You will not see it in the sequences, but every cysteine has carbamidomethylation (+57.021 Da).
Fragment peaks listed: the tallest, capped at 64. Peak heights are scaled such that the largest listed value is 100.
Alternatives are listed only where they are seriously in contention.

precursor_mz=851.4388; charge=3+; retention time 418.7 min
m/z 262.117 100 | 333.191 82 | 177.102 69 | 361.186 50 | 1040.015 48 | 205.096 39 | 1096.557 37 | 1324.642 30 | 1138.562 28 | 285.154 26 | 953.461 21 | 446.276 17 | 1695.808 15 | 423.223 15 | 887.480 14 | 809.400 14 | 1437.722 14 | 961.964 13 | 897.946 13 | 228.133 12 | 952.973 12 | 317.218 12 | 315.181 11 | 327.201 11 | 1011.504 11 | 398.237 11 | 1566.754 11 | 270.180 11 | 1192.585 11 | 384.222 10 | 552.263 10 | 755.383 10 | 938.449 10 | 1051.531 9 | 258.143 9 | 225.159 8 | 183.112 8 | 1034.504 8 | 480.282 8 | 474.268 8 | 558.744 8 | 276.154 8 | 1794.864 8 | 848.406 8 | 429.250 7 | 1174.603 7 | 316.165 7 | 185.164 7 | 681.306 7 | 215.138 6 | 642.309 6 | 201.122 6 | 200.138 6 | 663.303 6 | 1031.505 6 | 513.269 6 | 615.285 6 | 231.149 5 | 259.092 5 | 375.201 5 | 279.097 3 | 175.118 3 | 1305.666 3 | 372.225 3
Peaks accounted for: y2 (276.154), y3 (423.223), y4 (552.263), y5 (681.306), y6 (809.400), y7 (938.449), y8 (1051.531), y9 (1138.562), y10 (1324.642), y11 (1437.722), y12 (1566.754), y13 (1695.808), y13++ (848.406), y14 (1794.864), y14++ (897.946), y15++ (961.964), y16++ (1011.504), y17++ (1040.015), y18++ (1096.557), y20++ (1174.603), b2 (205.096), b3 (262.117), b4 (361.186), b5 (474.268), y2-H2O (258.143), y5-H2O (663.303), y8-NH3 (1034.504), y15-H2O++ (952.973), y15-NH3++ (953.461), y17-NH3++ (1031.505), a2 (177.102), a4 (333.191), a5 (446.276), int SL-H2O (183.112), int VQ-CO (200.138), int SL (201.122), int VQ (228.133), int EE (259.092), int GVL (270.180), int GVQ (285.154), int VQV (327.201), int GVQV (384.222), int LGVQ (398.237)
Proposed sequence: GFGVLGVQVEELWSLEKEEFEK (75%); something unlisted (25%)

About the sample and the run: The analysed material came from Trichoplax sp. H2. Metaproteomics of whole Trichoplax H2 animals hosting two intracellular bacterial symbionts. Pooled samples of 10 or 30 individuals were analysed to characterise symbiont physiology. No experimental contrast between conditions is designed. The sample: material: whole animals. Protein cleavage by trypsin. Acquisition: HCD on Q Exactive.